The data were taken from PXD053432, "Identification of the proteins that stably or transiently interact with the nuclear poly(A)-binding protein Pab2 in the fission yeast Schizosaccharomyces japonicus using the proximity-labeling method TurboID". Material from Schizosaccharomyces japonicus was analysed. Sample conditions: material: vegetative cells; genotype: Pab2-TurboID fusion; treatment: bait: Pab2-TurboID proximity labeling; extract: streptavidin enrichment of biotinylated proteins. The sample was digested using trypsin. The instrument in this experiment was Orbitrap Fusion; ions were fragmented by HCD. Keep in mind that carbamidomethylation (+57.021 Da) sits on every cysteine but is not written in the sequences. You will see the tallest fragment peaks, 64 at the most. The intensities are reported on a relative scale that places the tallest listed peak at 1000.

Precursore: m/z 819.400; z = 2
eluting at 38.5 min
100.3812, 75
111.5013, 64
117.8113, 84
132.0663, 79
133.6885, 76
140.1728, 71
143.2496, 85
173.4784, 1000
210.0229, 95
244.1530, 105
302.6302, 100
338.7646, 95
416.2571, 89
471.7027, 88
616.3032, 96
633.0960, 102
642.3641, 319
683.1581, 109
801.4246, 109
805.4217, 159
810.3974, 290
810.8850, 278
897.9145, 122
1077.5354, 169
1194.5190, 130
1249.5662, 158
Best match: QFLGDGSQYPEIQR
Match confidence: high, 90%
Not ruled out: none
Mods: none
Theoretical neutral mass: 1636.7845 Da
Explained intensity: 35%
Backbone bonds with an ion: 5 of 13
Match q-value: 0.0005
Neutral mass: 1636.785 Da
Residues whose order the peaks leave open: Q1-L3, G4-D5, G6-Q8, P10-E11, I12-R14
Marked peaks: y3 +IQR 416.2571 | y5 +PE 642.3641 | y6 +Y 805.4217 | y9 +GSQ 1077.5354 | y11 +GD 1249.5662 | prec-H2O++ 810.3974 | prec-NH3++ 810.8850